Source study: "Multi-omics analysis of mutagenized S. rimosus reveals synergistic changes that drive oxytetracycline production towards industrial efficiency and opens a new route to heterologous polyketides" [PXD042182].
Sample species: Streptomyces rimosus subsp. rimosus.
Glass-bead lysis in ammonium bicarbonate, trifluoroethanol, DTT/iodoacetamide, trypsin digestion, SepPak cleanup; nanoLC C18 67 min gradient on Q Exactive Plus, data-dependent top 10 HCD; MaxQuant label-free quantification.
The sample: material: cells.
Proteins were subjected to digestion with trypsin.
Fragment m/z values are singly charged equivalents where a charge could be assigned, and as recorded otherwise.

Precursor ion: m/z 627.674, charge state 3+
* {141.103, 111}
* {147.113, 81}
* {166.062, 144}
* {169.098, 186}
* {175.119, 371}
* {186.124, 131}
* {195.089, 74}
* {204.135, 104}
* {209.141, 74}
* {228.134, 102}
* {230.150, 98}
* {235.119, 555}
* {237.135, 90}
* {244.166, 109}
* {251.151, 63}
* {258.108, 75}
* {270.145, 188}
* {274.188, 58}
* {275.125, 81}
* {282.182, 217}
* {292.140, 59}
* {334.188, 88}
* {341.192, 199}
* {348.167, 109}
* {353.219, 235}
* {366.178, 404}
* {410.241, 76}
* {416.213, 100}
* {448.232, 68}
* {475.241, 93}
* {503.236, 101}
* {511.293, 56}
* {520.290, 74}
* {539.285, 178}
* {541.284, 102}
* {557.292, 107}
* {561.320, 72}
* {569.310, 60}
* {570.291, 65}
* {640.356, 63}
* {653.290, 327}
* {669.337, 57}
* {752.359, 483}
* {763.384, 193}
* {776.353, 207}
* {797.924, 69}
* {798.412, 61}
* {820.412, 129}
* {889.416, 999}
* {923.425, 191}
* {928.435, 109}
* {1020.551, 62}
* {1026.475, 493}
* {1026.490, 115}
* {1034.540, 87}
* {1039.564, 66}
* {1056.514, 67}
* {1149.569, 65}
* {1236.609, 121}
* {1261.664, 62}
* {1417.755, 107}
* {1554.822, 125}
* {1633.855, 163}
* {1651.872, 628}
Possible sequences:
1) TKPHVNIGTIGH(+57.02)IDHGK [0.55]
2) TKPH(+57.02)VNIGTIGHIDHGK [0.10]
3) TK(+57.02)PHVNIGTIGHIDHGK [0.05]
4) something unlisted [0.30]
Matched peaks for the leading candidate: 147.113 = y1; 186.124 = y2-H2O; 204.135 = y2; 230.150 = b2; 341.192 = y3; 569.310 = y5; 763.384 = y6; 820.412 = y7; 1034.540 = y9; 1417.755 = y13; 1554.822 = y14; 1633.855 = y15-H2O; 1651.872 = y15